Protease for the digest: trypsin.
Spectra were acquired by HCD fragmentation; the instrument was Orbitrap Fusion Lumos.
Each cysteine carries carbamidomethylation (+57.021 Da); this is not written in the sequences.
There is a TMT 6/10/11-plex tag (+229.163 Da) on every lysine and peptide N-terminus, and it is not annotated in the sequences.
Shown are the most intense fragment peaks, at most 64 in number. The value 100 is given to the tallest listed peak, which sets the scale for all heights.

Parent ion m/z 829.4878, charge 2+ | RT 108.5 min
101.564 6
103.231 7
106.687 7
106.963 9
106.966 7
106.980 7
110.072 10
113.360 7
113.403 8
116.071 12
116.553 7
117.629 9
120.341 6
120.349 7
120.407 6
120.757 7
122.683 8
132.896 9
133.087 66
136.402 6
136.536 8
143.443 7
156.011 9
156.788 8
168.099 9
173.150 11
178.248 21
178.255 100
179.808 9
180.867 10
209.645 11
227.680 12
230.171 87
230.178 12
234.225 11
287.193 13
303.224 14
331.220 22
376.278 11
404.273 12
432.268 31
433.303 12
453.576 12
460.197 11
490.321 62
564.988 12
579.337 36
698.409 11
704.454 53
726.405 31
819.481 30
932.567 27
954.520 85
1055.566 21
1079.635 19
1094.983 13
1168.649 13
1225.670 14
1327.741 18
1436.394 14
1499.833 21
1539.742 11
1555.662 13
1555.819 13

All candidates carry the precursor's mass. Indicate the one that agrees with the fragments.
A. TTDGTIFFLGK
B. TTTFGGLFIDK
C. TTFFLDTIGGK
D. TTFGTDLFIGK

C
For the b and y ions, the match counts are 6 for A, 4 for B, 16 for C and 8 for D.

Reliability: near certain, 99%
Annotated peaks: cleaved tag = 230.171, a1 = 303.224, b1 = 331.220, y1 = 376.278, a2 = 404.273, b2 = 432.268, y2 = 433.303, y3 = 490.321, b3 = 579.337, a4 = 698.409, y5 = 704.454, b4 = 726.405, y6 = 819.481, y7 = 932.567, b6 = 954.520, b7 = 1055.566, y8 = 1079.635, b8 = 1168.649, b9 = 1225.670, y10 = 1327.741